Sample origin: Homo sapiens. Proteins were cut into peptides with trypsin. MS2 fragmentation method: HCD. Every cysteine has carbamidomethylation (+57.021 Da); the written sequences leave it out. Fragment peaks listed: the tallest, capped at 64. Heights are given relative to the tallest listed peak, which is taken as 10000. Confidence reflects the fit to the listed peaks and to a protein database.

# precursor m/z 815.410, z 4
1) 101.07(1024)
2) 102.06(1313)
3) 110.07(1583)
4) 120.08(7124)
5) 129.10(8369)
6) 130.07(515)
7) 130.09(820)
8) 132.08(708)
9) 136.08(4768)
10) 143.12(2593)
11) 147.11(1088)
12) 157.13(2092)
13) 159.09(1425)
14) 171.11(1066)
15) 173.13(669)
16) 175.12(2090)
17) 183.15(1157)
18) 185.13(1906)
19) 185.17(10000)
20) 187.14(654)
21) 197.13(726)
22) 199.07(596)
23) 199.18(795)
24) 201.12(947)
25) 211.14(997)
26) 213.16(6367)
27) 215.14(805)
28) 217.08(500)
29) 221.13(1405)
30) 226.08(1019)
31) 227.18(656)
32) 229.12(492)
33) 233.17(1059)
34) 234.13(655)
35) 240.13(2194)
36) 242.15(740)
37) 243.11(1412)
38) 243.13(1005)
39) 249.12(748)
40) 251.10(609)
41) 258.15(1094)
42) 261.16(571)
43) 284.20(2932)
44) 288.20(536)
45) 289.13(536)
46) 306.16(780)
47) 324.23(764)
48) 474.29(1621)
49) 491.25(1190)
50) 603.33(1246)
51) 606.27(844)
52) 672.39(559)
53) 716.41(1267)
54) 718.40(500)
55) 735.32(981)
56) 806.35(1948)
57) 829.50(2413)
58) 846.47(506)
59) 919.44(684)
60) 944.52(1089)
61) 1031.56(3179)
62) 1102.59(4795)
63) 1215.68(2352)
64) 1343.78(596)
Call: VLAVNQENEHLMEDYEKLASDLLEWIR with an M+1 precursor
ID confidence: fairly confident
Not ruled out: none close
Modifications: none
Molecular formula: C144H225N37O47S
Calculated monoisotopic mass: 3256.6074 Da
Bonds covered: 13 of 26
Species: Homo sapiens
Neutral mass: 3257.611 Da (M+1 peak)
Stretches of unproven order: V1-L2, V4-E16
Ions assigned: 101.07 is immonium Q, 102.06 is immonium E, 110.07 is immonium H, 136.08 is immonium Y, 143.12 is internal AV-28, 157.13 is internal LA-28, 159.09 is immonium W, 171.11 is internal AV, 175.12 is y1, 185.13 is internal LA, 185.17 is a2, 199.18 is internal LL-28, 201.12 is internal DL-28, 213.16 is b2, 215.14 is internal LE-28, 227.18 is internal LL, 229.12 is internal DL, 240.13 is internal EK-18, 243.11 is internal NQ, 243.13 is internal LE, 258.15 is internal EK, 284.20 is b3, 288.20 is y2, 474.29 is y3, 603.33 is y4, 672.39 is y11^2+, 716.41 is y5, 829.50 is y6, 944.52 is y7, 1031.56 is y8, 1102.59 is y9, 1215.68 is y10, 1343.78 is y11